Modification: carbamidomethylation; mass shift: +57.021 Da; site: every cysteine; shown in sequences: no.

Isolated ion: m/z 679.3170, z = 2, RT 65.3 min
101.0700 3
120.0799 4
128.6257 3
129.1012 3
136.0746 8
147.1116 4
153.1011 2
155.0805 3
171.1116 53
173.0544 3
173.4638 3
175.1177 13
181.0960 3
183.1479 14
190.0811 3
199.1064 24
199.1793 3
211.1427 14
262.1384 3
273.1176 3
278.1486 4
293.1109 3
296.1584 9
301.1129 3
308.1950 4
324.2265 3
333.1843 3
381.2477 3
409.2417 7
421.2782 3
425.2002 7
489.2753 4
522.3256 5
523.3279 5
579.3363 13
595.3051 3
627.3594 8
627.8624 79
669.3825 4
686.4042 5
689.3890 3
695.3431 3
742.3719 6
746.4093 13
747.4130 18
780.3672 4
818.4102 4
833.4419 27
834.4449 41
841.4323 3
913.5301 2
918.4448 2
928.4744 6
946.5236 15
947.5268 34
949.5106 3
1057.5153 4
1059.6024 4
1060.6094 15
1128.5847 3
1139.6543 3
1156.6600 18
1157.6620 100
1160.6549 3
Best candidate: DGQESVFAVYDK 90%
Monoisotopic mass: 1356.6198 Da; Error: -0.2 ppm; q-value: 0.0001; Observed mass: 1356.619 Da
Peak identities:
101.0700 3 immonium Q
120.0799 4 immonium F
128.6257 3 unknown
129.1012 3 y1-H2O
136.0746 8 immonium Y
147.1116 4 y1
153.1011 2 unknown
155.0805 3 unknown
171.1116 53 unknown
173.0544 3 b2
173.4638 3 unknown
175.1177 13 unknown
181.0960 3 unknown
183.1479 14 unknown
190.0811 3 unknown
199.1064 24 unknown
199.1793 3 unknown
211.1427 14 unknown
262.1384 3 y2
273.1176 3 a3
278.1486 4 unknown
293.1109 3 unknown
296.1584 9 unknown
301.1129 3 b3
308.1950 4 unknown
324.2265 3 unknown
333.1843 3 unknown
381.2477 3 unknown
409.2417 7 unknown
421.2782 3 unknown
425.2002 7 y3
489.2753 4 unknown
522.3256 5 unknown
523.3279 5 unknown
579.3363 13 unknown
595.3051 3 y5
627.3594 8 unknown
627.8624 79 unknown
669.3825 4 unknown
686.4042 5 unknown
689.3890 3 unknown
695.3431 3 unknown
742.3719 6 y6
746.4093 13 unknown
747.4130 18 unknown
780.3672 4 unknown
818.4102 4 unknown
833.4419 27 unknown
834.4449 41 unknown
841.4323 3 y7
913.5301 2 unknown
918.4448 2 unknown
928.4744 6 y8
946.5236 15 unknown
947.5268 34 unknown
949.5106 3 unknown
1057.5153 4 y9
1059.6024 4 unknown
1060.6094 15 unknown
1128.5847 3 unknown
1139.6543 3 unknown
1156.6600 18 unknown
1157.6620 100 unknown
1160.6549 3 unknown

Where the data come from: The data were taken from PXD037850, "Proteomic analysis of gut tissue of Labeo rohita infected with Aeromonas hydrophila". The sample was obtained from Labeo rohita. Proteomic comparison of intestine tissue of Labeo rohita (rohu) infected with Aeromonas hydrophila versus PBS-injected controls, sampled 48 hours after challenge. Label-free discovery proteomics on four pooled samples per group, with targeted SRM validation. Sample conditions: material: intestine tissue; treatment: vehicle (PBS injection); time: 48 hours post infection. The proteins underwent trypsin digestion. The instrument in this experiment was Orbitrap Fusion; ions were fragmented by HCD.